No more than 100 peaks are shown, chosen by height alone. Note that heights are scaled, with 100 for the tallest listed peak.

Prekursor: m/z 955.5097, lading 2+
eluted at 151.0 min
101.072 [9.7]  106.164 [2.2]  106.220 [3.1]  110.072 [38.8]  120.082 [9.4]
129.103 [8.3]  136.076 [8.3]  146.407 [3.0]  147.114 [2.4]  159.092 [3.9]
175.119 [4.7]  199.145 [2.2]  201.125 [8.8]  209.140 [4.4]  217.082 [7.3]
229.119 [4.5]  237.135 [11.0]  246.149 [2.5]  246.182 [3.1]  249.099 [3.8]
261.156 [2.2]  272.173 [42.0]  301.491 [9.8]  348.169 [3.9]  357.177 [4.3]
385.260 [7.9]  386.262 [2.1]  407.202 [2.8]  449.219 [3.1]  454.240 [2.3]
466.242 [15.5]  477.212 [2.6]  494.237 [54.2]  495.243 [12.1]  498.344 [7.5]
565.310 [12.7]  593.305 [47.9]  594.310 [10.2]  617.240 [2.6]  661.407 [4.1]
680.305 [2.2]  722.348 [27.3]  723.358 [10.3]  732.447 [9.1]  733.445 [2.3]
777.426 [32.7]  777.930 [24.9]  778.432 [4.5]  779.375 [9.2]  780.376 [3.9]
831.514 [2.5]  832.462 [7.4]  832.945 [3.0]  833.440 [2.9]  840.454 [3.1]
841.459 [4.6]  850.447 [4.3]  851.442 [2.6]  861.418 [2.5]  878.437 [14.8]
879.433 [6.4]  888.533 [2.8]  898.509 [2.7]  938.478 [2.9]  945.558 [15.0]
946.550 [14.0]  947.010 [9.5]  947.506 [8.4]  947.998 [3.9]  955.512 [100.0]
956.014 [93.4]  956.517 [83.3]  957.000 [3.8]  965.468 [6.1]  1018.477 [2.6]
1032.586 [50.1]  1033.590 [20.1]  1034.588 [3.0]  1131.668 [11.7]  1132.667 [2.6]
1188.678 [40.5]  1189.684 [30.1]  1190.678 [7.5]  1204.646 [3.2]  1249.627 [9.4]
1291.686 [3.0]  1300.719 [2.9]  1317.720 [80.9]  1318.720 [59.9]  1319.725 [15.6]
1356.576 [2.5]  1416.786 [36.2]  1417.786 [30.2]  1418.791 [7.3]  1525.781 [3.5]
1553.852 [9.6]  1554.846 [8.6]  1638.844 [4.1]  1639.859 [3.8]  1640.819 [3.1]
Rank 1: DLQHVEGVSGGVAYLIPR, 0.99
Mods: none; Elemental formula: C85H136N24O26; Calculated monoisotopic mass: 1909.0058 Da; Bonds covered: 16 of 17; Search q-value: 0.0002; From protein: CD48 molecule (CD48, A0A8V1AH64); Measured neutral mass: 1909.005 Da; Residues the ladder does not order: D1-L2
Peaks accounted for: 175.119 -> y1, 272.173 -> y2, 385.260 -> y3, 498.344 -> y4, 661.407 -> y5, 732.447 -> y6, 831.514 -> y7, 888.533 -> y8, 945.558 -> y9, 1032.586 -> y10, 1131.668 -> y11, 1188.678 -> y12, 1317.720 -> y13, 1416.786 -> y14, 1553.852 -> y15, 777.426 -> y15^2+, 841.459 -> y16^2+, 229.119 -> b2, 357.177 -> b3, 494.237 -> b4, 593.305 -> b5, 722.348 -> b6, 779.375 -> b7, 878.437 -> b8, 965.468 -> b9, 1249.627 -> b13, 1525.781 -> b15, 1638.844 -> b16, 832.462 -> y16-H2O^2+, 832.945 -> y16-NH3^2+, 477.212 -> b4-NH3, 861.418 -> b8-NH3, 201.125 -> a2, 466.242 -> a4, 565.310 -> a5, 850.447 -> a8, 947.010 -> parent-NH3^2+, 955.512 -> parent^2+, 209.140 -> internal-HV-CO, 237.135 -> internal-HV, 101.072 -> immonium Q, 110.072 -> immonium H, 136.076 -> immonium Y, 386.262 -> y3 iso1, 495.243 -> b4 iso1, 594.310 -> b5 iso1, 723.358 -> b6 iso1, 733.445 -> y6 iso1, 777.930 -> y15^2+ iso1, 778.432 -> y15^2+ iso2, 780.376 -> b7 iso1, 833.440 -> y16-NH3^2+ iso1, 879.433 -> b8 iso1, 947.506 -> parent-NH3^2+ iso1, 956.014 -> parent^2+ iso1, 956.517 -> parent^2+ iso2, 1033.590 -> y10 iso1, 1034.588 -> y10 iso2, 1132.667 -> y11 iso1, 1189.684 -> y12 iso1, 1190.678 -> y12 iso2, 1318.720 -> y13 iso1, 1319.725 -> y13 iso2, 1417.786 -> y14 iso1, 1418.791 -> y14 iso2, 1554.846 -> y15 iso1, 1639.859 -> b16 iso1

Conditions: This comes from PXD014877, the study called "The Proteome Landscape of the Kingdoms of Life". Protein digestion was performed with trypsin. Fragmentation by HCD; spectra measured on Q Exactive.